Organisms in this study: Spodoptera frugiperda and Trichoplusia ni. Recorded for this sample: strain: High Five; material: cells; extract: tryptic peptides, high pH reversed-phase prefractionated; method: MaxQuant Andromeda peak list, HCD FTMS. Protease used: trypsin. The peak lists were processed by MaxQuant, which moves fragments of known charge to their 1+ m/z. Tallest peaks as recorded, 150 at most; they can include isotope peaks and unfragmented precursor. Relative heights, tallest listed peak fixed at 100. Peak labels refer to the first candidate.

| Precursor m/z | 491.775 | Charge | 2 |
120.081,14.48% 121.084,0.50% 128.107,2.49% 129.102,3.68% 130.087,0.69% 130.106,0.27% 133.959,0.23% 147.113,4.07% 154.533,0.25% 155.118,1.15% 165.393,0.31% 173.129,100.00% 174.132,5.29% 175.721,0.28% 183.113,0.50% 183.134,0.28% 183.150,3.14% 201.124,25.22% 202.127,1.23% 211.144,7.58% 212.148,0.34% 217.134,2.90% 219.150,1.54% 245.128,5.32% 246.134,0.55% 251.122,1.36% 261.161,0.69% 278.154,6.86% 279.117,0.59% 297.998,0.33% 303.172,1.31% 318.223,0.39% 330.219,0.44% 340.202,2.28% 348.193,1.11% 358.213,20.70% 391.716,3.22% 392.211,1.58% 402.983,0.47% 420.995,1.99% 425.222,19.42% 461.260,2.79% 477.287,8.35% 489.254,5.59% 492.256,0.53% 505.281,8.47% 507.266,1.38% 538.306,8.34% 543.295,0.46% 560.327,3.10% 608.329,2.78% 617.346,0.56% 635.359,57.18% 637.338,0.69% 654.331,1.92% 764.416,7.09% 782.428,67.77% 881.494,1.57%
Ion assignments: 147.113 -> y1, 278.154 -> y2, 425.222 -> y3, 538.306 -> y4, 635.359 -> y5, 782.428 -> y6, 391.716 -> y6 2+, 881.494 -> y7, 201.124 -> b2, 348.193 -> b3, 129.102 -> y1-H2O, 130.087 -> y1-NH3, 183.113 -> b2-H2O, 173.129 -> a2, 183.150 -> internal PL-CO, 211.144 -> internal PL, 217.134 -> internal FP-CO, 245.128 -> internal FP, 251.122 -> internal FM-CO, 261.161 -> internal LF, 279.117 -> internal FM, 358.213 -> internal FPL, 489.254 -> internal PLFM, 505.281 -> internal FPLF, 120.081 -> Imm-F, 121.084 -> Imm-F M+1, 130.106 -> y1-H2O M+1, 174.132 -> a2 M+1, 202.127 -> b2 M+1, 212.148 -> internal PL M+1, 246.134 -> internal FP M+1
ID: TVFPLFMK - almost certain
Mods: none
Formula: C49H75N9O10S
Calculated monoisotopic mass: 981.5358 Da
Explained intensity: 89%
Bonds covered: 7 of 7
Observed mass: 981.535 Da